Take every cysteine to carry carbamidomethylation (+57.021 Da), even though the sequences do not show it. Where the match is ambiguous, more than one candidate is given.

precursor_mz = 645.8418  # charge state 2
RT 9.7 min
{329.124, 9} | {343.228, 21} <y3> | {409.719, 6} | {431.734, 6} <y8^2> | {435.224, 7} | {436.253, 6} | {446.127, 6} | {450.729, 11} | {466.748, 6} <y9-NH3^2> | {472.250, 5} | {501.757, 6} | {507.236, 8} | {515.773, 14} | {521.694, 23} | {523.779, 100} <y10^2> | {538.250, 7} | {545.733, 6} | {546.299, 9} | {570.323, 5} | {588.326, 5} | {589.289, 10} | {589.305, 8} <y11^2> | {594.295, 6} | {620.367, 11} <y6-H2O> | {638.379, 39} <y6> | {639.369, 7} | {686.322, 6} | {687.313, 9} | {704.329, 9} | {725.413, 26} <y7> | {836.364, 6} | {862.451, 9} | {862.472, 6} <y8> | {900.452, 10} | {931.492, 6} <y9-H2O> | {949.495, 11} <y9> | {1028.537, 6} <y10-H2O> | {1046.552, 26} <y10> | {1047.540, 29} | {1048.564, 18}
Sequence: LMPSHSPPTPVK
Confidence in the match: confident
Runners-up: none close
Modifications: none; Chemical formula: C58H95N15O16S; Error: -8.6 ppm; Explained intensity: 52%; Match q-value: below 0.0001; Neutral mass: 1289.669 Da; Stretches of unproven order: P7-T9, P10-K12

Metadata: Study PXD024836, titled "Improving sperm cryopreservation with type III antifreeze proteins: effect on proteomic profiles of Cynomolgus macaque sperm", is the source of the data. Experimental condition: organism: Macaca fascicularis; material: sperm. Protein digestion was performed with trypsin. Mass spectrometer: timsTOF Pro.